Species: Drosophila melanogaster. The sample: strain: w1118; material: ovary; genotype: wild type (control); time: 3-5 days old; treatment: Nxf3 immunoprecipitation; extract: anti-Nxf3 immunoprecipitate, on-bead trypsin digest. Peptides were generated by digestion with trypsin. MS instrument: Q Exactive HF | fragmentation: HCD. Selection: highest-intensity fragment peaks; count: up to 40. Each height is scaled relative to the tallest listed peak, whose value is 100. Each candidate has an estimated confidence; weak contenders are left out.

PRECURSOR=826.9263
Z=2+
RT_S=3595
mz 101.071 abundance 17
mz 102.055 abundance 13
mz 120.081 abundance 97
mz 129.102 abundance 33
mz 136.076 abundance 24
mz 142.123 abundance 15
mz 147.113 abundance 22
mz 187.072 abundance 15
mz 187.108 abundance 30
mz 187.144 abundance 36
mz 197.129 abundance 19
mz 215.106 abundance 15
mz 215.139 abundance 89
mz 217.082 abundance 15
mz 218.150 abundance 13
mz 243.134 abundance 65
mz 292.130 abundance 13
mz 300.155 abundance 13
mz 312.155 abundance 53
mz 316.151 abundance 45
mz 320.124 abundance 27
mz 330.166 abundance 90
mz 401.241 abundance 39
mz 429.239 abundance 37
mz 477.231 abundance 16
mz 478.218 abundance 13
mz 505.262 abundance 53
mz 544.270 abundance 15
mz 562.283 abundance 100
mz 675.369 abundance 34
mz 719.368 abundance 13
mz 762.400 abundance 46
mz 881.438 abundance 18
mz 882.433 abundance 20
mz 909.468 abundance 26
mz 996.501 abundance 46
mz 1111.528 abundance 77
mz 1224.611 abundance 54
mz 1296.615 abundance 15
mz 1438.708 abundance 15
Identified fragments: 120.081 [immonium F], 129.102 [y1-H2O+], 147.113 [y1+], 187.144 [a2+], 197.129 [b2-H2O+], 215.139 [b2+], 217.082 [internal-TD], 312.155 [b3-H2O+], 316.151 [internal-TDV], 330.166 [b3+], 401.241 [a4+], 429.239 [b4+], 505.262 [y5+], 544.270 [y6-H2O+], 562.283 [y6+], 675.369 [y7+], 762.400 [y8+], 909.468 [y9+], 996.501 [y10+], 1111.528 [y11+], 1224.611 [y12+], 1438.708 [y14+]
Match: ITDVLDSFSLGPSSSK (99%)
Modifications: none
Backbone bonds with an ion: 11 of 15
Organism: Drosophila melanogaster
Precursor neutral mass: 1651.838 Da